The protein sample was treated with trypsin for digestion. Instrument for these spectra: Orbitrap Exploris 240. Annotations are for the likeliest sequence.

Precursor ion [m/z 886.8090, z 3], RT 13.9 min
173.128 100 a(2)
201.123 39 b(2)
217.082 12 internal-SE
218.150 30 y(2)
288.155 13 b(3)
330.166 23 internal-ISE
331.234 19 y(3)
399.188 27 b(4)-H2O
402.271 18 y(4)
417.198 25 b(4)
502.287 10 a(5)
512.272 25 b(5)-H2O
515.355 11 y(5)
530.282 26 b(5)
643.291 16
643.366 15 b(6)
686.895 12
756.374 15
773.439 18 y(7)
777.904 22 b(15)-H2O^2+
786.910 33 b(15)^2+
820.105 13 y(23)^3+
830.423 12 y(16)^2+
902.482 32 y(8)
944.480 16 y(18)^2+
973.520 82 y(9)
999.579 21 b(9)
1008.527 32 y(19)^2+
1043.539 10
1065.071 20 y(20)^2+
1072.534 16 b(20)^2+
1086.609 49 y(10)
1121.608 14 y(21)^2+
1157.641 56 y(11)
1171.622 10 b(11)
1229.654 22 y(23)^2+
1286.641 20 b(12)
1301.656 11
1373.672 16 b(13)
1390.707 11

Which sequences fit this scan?
1. SISELIKDIGDDSKAIAEEELALAK, 99%